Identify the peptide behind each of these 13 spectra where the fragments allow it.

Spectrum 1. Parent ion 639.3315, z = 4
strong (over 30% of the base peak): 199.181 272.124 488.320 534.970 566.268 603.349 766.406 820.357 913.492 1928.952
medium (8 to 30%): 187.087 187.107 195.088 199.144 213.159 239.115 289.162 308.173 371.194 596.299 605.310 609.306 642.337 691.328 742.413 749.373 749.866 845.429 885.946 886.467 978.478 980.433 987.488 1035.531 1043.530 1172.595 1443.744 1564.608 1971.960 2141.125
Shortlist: {"VVGDVIGK[Carbamyl]YHPHGDTAVYDTIVR": "35%", "something else": "65%"}
Fragment ions:
- 199.144: b2
- 272.124: internal-VGD
- 371.194: b4
- 488.320: y4
- 596.299: y11-H2O++
- 603.349: y5
- 605.310: y11++
- 749.373: y6-NH3
- 766.406: y6
- 845.429: b16++
- 885.946: b17-H2O++
- 1443.744: y13
- 1971.960: y17

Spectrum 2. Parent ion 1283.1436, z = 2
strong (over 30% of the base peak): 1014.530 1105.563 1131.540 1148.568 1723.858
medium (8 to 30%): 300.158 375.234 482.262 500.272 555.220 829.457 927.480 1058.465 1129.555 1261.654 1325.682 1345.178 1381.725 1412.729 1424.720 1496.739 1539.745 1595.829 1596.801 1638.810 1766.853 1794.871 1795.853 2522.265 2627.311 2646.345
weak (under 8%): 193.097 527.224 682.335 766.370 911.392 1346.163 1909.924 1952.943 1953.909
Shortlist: {"VTLDALDAGAVDYLPK[Carbamyl]NFEDISR": "40%", "something else": "60%"}
Fragment ions:
- 300.158: internal-LDA
- 375.234: y3
- 482.262: b5-H2O
- 500.272: b5
- 766.370: y6
- 927.480: b10
- 1131.540: y9-NH3
- 1148.568: y9
- 1261.654: y10
- 1424.720: y11
- 1539.745: y12
- 1638.810: y13
- 1766.853: y15
- 1952.943: y17

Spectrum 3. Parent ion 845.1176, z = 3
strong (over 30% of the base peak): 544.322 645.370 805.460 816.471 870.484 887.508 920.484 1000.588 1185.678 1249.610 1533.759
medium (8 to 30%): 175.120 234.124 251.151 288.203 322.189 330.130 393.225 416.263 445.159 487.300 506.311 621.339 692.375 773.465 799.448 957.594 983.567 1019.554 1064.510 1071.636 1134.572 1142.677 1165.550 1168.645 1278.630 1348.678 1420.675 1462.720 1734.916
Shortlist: {"IHAALDALDVDDVNALAK[Carbamyl]TGAQIR": "90%"}
Monoisotopic mass: 2532.3296 Da
From protein: Phosphoenolpyruvate synthase (ppsA, Q02KR1)
Order not fixed by the main ion series: I1-H2
Fragment ions:
- 175.120: y1
- 251.151: b2
- 288.203: y2
- 322.189: b3
- 330.130: internal-DVD
- 393.225: b4
- 416.263: y3
- 445.159: internal-DVDD
- 487.300: y4
- 506.311: b5
- 544.322: y5
- 621.339: b6
- 645.370: y6
- 692.375: b7
- 799.448: y7-NH3
- 805.460: b8
- 816.471: y7
- 870.484: y8-NH3
- 887.508: y8
- 920.484: b9
- 983.567: y9-NH3
- 1000.588: y9
- 1019.554: b10
- 1071.636: y10
- 1134.572: b11
- 1168.645: y11-NH3
- 1185.678: y11
- 1249.610: b12
- 1348.678: b13
- 1462.720: b14
- 1533.759: b15

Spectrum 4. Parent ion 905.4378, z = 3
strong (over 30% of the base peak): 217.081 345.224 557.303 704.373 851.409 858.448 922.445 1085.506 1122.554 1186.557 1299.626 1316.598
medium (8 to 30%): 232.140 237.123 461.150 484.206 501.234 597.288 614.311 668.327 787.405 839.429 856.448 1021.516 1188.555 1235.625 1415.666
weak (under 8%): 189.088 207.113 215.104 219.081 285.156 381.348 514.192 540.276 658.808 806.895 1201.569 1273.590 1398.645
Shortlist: {"SEIGNLAK[Carbamyl]SEEDVLTYAM[Oxidation]FPDIGR": "90%"}
Monoisotopic mass: 2713.2905 Da
Order not fixed by the main ion series: S1-E2, I3-N5, A7-K8, S9-E11, P20-D21, G23-R24
Fragment ions:
- 189.088: a2
- 215.104: internal-DV
- 217.081: b2
- 219.081: internal-AM[Oxidation]
- 232.140: y2
- 285.156: internal-IGN
- 345.224: y3
- 461.150: internal-SEED
- 484.206: b5-NH3
- 501.234: b5
- 540.276: y5-NH3
- 557.303: y5
- 597.288: b6-NH3
- 614.311: b6
- 658.808: b12++
- 668.327: b7-NH3
- 704.373: y6
- 787.405: y7-CH4SO
- 806.895: b15-NH3++
- 839.429: b8-NH3
- 851.409: y7
- 856.448: b8
- 858.448: y8-CH4SO
- 922.445: y8
- 1021.516: y9-CH4SO
- 1085.506: y9
- 1122.554: y10-CH4SO
- 1186.557: y10
- 1201.569: b11
- 1299.626: y11
- 1316.598: b12
- 1398.645: b13-NH3
- 1415.666: b13

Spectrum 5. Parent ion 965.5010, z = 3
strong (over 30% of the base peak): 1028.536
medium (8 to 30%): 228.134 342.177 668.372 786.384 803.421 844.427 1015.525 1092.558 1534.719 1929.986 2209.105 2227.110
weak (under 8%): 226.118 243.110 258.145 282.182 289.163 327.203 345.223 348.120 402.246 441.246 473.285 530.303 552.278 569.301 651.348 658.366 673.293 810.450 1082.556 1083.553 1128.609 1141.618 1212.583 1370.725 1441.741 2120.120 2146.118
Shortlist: {"VQVNQVPGGM[Oxidation]ISNLANQLK[Succinyl]EQGALNR": "85%", "something else": "15%"}
Monoisotopic mass: 2893.4716 Da
Order not fixed by the main ion series: V1-Q2, P7-L14, N16-Q17, K19-E20, N25-R26
Fragment ions:
- 228.134: b2
- 289.163: y2
- 327.203: b3
- 342.177: internal-QVN
- 402.246: y3
- 441.246: b4
- 473.285: y4
- 530.303: y5
- 552.278: b5-NH3
- 569.301: b5
- 651.348: b6-NH3
- 658.366: y6
- 668.372: b6
- 1015.525: y8
- 1128.609: y9
- 1370.725: y11
- 1441.741: y12
- 2209.105: y20-H2O
- 2227.110: y20

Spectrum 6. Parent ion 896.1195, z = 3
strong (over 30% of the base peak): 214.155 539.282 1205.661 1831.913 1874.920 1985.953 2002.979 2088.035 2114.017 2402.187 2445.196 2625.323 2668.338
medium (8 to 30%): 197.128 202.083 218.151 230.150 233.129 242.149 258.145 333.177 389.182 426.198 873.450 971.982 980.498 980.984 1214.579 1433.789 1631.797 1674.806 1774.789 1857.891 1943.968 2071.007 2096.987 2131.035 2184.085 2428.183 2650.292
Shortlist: {"QISNLQQSISDAEQRGENALK[Carbamyl]DAK": "30%", "something else": "70%"}
Fragment ions:
- 202.083: internal-SN
- 214.155: a2
- 218.151: y2
- 242.149: b2
- 333.177: y3
- 426.198: b4-NH3
- 539.282: b5-NH3
- 1674.806: y15
- 1857.891: y17-NH3
- 1874.920: y17
- 1985.953: y18-NH3
- 2002.979: y18
- 2114.017: y19-NH3
- 2131.035: y19
- 2428.183: y22-NH3
- 2445.196: y22

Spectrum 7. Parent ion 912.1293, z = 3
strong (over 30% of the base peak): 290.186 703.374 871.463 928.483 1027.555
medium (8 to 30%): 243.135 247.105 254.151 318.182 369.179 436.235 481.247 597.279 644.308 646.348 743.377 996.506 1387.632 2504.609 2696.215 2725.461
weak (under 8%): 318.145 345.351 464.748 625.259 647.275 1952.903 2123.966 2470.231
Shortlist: {"[Carbamidomethyl]-FIYYVGPVDPVGDEVVGPAGPTTATR": "40%", "something else": "60%"}
Fragment ions:
- 254.151: internal-VGP
- 290.186: a2
- 318.182: b2
- 369.179: internal-GPVD
- 436.235: y9++
- 464.748: y10++
- 481.247: b3
- 644.308: b4
- 646.348: y6
- 703.374: y7
- 743.377: b5
- 871.463: y9
- 928.483: y10
- 1027.555: y11

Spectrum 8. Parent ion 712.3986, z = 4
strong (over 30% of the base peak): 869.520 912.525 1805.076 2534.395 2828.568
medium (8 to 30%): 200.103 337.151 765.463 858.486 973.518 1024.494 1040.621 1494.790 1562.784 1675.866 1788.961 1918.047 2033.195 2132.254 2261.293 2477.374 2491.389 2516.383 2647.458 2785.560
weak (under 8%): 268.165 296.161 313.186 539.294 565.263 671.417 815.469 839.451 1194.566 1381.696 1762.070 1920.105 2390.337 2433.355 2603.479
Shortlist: {"QAIGSEEVIDVRPADLIKPELNK[Carbamyl]LR": "30%", "QAIGSEEVIDVRPADLIK[Carbamyl]PELNKLR": "10%", "something else": "60%"}
Positional isomers that this scan does not fully resolve.
Fragment ions (best match):
- 200.103: b2
- 296.161: b3-NH3
- 313.186: b3
- 815.469: y6
- 912.525: y7
- 1024.494: b10-H2O
- 1040.621: y8
- 1562.784: b15-H2O
- 1675.866: b16-H2O
- 1788.961: b17-H2O
- 1805.076: y15
- 1920.105: y16
- 2033.195: y17
- 2132.254: y18
- 2261.293: y19
- 2390.337: y20
- 2477.374: y21
- 2516.383: y22-H2O
- 2534.395: y22
- 2647.458: y23

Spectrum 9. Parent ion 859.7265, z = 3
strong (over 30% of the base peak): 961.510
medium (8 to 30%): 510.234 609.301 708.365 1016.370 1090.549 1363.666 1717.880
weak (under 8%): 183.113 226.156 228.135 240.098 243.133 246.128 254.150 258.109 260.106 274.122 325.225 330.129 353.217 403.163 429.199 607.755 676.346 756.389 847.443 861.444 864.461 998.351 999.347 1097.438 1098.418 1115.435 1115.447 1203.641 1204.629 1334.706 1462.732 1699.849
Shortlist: {"EQWD[Carbamidomethyl]DGNNVVC[Carbamidomethyl]LEPGVVVGYDR": "35%", "EQWDD[Carbamidomethyl]GNNVVC[Carbamidomethyl]LEPGVVVGYDR": "35%", "something else": "30%"}
Positional isomers that this scan does not fully resolve.
Fragment ions (best match):
- 240.098: b2-H2O
- 243.133: internal-LE
- 246.128: internal-C[Carbamidomethyl]L-CO
- 254.150: internal-PGV
- 258.109: b2
- 260.106: internal-VC[Carbamidomethyl]
- 274.122: internal-C[Carbamidomethyl]L
- 353.217: internal-PGVV
- 403.163: internal-C[Carbamidomethyl]LE
- 510.234: y4
- 609.301: y5
- 708.365: y6
- 847.443: y8-NH3
- 864.461: y8
- 961.510: y9
- 998.351: b8-H2O
- 999.347: b8-NH3
- 1016.370: b8
- 1090.549: y10
- 1097.438: b9-H2O
- 1098.418: b9-NH3
- 1115.435: b9
- 1203.641: y11
- 1363.666: y12
- 1462.732: y13

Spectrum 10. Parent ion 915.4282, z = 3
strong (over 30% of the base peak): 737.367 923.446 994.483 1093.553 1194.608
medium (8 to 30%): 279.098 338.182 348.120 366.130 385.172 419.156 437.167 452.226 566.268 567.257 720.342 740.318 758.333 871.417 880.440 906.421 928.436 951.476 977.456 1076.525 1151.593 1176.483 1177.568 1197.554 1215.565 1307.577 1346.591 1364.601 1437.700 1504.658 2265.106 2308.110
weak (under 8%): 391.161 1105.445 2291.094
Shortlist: {"YDSAPATDGSGTALGWTVAWK[Carbamyl]NNYR": "90%"}
Monoisotopic mass: 2743.2627 Da
From protein: Streptavidin (P22629)
Order not fixed by the main ion series: Y1-D2, P5-L14, Y24-R25
Fragment ions:
- 279.098: b2
- 338.182: y2
- 348.120: b3-H2O
- 366.130: b3
- 385.172: internal-PATD
- 419.156: b4-H2O
- 437.167: b4
- 452.226: y3
- 566.268: y4
- 720.342: y5-NH3
- 737.367: y5
- 906.421: y6-NH3
- 923.446: y6
- 977.456: y7-NH3
- 994.483: y7
- 1076.525: y8-NH3
- 1093.553: y8
- 1105.445: b12-H2O
- 1176.483: b13-H2O
- 1177.568: y9-NH3
- 1194.608: y9
- 1307.577: b14
- 1346.591: b15-H2O
- 1364.601: b15
- 1437.700: y11
- 2291.094: y21-NH3
- 2308.110: y21

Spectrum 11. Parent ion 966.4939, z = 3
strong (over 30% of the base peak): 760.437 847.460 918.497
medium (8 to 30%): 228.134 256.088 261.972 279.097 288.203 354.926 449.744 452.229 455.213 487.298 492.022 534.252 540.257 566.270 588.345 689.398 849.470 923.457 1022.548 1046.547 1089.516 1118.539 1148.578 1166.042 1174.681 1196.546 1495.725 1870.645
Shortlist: {"LATPEEVANLVVYTC[Carbamidomethyl]STQASATTGAALR as its M+3 isotope": "90%"}
Monoisotopic mass: 2893.4491 Da
Order not fixed by the main ion series: L1-Y13, T14-T17, G24-A26, L27-R28
Fragment ions:
- 228.134: internal-NL
- 288.203: y2
- 455.213: internal-PEEV
- 487.298: y5
- 588.345: y6
- 689.398: y7
- 760.437: y8
- 847.460: y9
- 918.497: y10
- 1046.547: y11
- 1495.725: y15

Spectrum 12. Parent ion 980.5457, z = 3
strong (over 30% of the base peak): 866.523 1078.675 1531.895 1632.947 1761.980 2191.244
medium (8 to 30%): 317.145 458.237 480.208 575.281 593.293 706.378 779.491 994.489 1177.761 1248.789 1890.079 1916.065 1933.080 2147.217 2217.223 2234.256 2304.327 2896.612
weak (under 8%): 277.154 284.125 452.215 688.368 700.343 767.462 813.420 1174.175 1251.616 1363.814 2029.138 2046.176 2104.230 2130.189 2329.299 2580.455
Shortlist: {"TSQYLLSTLK[Carbamyl]ETPADAVVISHQLLLR": "90%"}
Monoisotopic mass: 2938.6128 Da
From protein: Proline--tRNA ligase (proS, Q9I502)
Order not fixed by the main ion series: T1-Q3, P13-A14, V18-I19, H21-R26
Fragment ions:
- 277.154: internal-YL
- 284.125: internal-PAD
- 317.145: b3
- 452.215: a4
- 480.208: b4
- 575.281: b5-H2O
- 593.293: b5
- 688.368: b6-H2O
- 706.378: b6
- 779.491: y6
- 866.523: y7
- 1078.675: y9
- 1174.175: y21++
- 1177.761: y10
- 1248.789: y11
- 1363.814: y12
- 1531.895: y14
- 1632.947: y15
- 1761.980: y16
- 1916.065: y17-NH3
- 1933.080: y17
- 2029.138: y18-NH3
- 2046.176: y18
- 2130.189: y19-NH3
- 2147.217: y19
- 2217.223: y20-NH3
- 2234.256: y20
- 2329.299: y21-H2O

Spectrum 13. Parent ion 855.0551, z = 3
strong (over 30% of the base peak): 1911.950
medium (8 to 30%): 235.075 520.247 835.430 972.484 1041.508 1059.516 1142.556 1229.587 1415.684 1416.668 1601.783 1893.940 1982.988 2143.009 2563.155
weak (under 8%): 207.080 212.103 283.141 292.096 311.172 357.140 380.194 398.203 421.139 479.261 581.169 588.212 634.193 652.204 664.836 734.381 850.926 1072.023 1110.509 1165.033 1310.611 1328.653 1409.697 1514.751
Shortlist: {"M[Oxidation]SGEC[Carbamidomethyl]APNVSVSVST[Dehydrated]SHTTISGGGSR": "65%", "M[Oxidation]SGEC[Carbamidomethyl]APNVSVSVSTS[Dehydrated]HTTISGGGSR": "20%", "something else": "15%"}
Positional isomers that this scan does not fully resolve.
From protein: Keratin, type II cytoskeletal 1 (KRT1, P04264)
Fragment ions (best match):
- 207.080: a2
- 212.103: internal-PN
- 235.075: b2
- 283.141: internal-APN
- 292.096: b3
- 311.172: internal-PNV
- 357.140: b4-CH4SO
- 398.203: internal-PNVS
- 421.139: b4
- 520.247: y6
- 581.169: b5
- 588.212: b6-CH4SO
- 634.193: b6-H2O
- 652.204: b6
- 664.836: y14++
- 734.381: y8
- 835.430: y9
- 850.926: y18++
- 972.484: y10
- 1041.508: y11-H2O
- 1059.516: y11
- 1072.023: y22++
- 1142.556: y12
- 1165.033: y24++
- 1229.587: y13
- 1328.653: y14
- 1415.684: y15
- 1514.751: y16
- 1601.783: y17
- 1893.940: y20-H2O
- 1911.950: y20
- 1982.988: y21
- 2143.009: y22
- 2563.155: prec

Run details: The sample comes from Pseudomonas aeruginosa BWHPSA046. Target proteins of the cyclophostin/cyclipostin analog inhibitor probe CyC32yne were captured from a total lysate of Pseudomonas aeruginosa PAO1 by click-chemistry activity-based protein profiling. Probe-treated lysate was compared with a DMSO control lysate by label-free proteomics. Digestion of the proteins employed trypsin. Spectra from Q Exactive Plus. The peak lists were processed by MaxQuant, which moves fragments of known charge to their 1+ m/z.